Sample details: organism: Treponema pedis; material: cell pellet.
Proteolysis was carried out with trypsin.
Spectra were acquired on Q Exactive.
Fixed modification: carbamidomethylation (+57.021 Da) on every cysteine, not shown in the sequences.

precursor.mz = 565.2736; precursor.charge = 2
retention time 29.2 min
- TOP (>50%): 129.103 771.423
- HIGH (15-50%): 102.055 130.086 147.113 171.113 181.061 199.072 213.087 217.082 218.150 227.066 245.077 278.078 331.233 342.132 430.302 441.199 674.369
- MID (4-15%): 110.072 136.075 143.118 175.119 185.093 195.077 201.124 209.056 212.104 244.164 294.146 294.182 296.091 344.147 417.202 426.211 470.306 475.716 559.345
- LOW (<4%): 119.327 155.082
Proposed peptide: EDNPDEVLAK [99%]
Formula: C47H76N12O20 | Theoretical neutral mass: 1128.5299 Da | Backbone bonds with an ion: 8 of 9 | Protein: Cytidylate kinase (cmk, S6A0W4) | Protein positions: 727-736 | Measured neutral mass: 1128.533 Da
Explained peaks: 102.055 a1; 129.103 y1-H2O; 130.086 y1-NH3; 147.113 y1; 185.093 internal PD-CO; 201.124 y2-NH3; 212.104 internal NP; 213.087 internal PD; 217.082 a2; 218.150 y2; 227.066 b2-H2O; 245.077 b2; 331.233 y3; 342.132 internal PDE; 344.147 internal DEV; 430.302 y4; 441.199 internal PDEV; 559.345 y5; 674.369 y6; 771.423 y7